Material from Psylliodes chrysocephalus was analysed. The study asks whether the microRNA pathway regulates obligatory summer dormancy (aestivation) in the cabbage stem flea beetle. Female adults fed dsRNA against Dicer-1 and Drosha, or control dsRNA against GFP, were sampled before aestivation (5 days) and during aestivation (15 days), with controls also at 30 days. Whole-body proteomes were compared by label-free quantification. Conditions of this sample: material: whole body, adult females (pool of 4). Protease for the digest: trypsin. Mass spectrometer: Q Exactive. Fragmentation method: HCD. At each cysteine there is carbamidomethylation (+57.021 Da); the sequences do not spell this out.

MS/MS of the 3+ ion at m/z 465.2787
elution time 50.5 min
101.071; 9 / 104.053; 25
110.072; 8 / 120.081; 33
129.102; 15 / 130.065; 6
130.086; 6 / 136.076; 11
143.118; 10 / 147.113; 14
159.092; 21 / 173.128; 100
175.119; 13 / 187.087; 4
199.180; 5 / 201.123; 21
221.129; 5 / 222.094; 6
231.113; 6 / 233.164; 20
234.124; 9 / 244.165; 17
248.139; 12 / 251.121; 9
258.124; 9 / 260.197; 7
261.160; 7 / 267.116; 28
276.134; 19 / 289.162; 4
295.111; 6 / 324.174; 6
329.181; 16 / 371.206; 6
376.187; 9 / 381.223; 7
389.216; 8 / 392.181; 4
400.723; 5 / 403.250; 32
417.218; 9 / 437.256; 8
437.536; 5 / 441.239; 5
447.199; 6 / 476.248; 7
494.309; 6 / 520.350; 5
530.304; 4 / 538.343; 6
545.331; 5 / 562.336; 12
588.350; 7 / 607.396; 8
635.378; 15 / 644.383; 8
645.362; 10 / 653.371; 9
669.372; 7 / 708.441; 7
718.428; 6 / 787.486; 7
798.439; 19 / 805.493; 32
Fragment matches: immonium Q (101.071), immonium H (110.072), immonium F (120.081), y1-H2O+ (129.102), y1-NH3+ (130.086), y1+ (147.113), a2+ (173.128), b2+ (201.123), int(FI-CO) (233.164), y2+ (244.165), int(QF-CO) (248.139), int(FI) (261.160), int(QF) (276.134), b3+ (329.181), y3+ (381.223), int(IQF) (389.216), y7++ (403.250), b4+ (476.248), y4+ (494.309), int(PTLLH) (562.336), y10-H2O++ (588.350), y5+ (607.396), y6+ (708.441), y7-H2O+ (787.486), y7+ (805.493)
Call: SIQFIPTLLHPK, 0.99
Cleavages seen: 10 of 11 | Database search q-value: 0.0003 | Taxon: Psylliodes chrysocephalus | Measured neutral mass: 1392.814 Da | Order not shown by the fragments: S1-I2